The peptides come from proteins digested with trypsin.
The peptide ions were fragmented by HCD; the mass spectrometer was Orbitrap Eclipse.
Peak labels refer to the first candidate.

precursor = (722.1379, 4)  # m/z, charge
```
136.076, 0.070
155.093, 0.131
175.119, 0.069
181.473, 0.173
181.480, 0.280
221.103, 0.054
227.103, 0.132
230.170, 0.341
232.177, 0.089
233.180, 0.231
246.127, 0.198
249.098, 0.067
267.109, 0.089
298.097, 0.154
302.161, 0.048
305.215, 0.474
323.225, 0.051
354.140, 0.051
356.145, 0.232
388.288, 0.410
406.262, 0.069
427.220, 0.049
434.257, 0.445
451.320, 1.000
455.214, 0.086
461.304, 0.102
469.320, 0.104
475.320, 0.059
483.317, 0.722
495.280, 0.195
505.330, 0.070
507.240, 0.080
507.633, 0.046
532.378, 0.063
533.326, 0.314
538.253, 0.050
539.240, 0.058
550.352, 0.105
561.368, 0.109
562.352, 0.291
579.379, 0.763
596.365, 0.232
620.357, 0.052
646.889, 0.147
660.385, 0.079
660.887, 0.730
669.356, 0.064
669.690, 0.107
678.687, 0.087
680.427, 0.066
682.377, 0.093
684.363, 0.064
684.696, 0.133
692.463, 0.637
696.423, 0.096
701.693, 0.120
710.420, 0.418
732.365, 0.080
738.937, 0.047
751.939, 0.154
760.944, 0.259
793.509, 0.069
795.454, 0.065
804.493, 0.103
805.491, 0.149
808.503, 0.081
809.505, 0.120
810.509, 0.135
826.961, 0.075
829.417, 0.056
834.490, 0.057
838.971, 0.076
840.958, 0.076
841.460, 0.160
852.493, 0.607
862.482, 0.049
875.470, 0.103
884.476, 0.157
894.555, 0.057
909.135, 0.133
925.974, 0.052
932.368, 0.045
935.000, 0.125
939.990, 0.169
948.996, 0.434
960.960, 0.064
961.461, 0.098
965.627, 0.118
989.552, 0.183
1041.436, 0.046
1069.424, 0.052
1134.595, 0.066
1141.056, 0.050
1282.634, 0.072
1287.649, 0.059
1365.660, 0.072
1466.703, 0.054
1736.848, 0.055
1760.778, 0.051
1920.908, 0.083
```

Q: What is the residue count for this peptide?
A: Residue count: 16.

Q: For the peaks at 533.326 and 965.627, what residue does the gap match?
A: The gap is 432.301, which matches lysine (K) with a TMTpro tag, residue mass 432.302.

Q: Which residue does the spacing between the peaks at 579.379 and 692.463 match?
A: The spacing comes out at 113.084. That corresponds to leucine or isoleucine (L/I), residue mass 113.084.

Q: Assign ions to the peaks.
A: 227.103 -> int PE, 249.098 -> int EH-18, 267.109 -> int EH, 298.097 -> int HC[+57.0215], 305.215 -> intact tag, 354.140 -> int SEH, 356.145 -> int PEE, 406.262 -> a1, 434.257 -> b1, 451.320 -> y1, 455.214 -> int PEEV, 483.317 -> b3^2, 495.280 -> y5^2, 505.330 -> a2, 532.378 -> int VK[+304.2071], 533.326 -> b2, 539.240 -> int HC[+57.0215]LQ, 561.368 -> y2-18, 562.352 -> y2-17, 579.379 -> y2, 596.365 -> b5^2, 660.887 -> b6^2, 678.687 -> b12^3, 692.463 -> y3, 710.420 -> b7^2, 751.939 -> b8-18^2, 760.944 -> b8^2, 840.958 -> b9^2, 852.493 -> y4, 875.470 -> b10-18^2, 884.476 -> b10^2, 939.990 -> b11-18^2, 948.996 -> b11^2, 960.960 -> y13^2, 961.461 -> y13^2 iso1, 965.627 -> b3, 989.552 -> y5, 1365.660 -> y8, 1466.703 -> y9, 1920.908 -> y13

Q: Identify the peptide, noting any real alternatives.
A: [+304.2071]-EVK[+304.2071]PEEVTC[+57.0215]SEHC[+57.0215]LQK[+304.2071]
P(correct): 99%
Also possible: -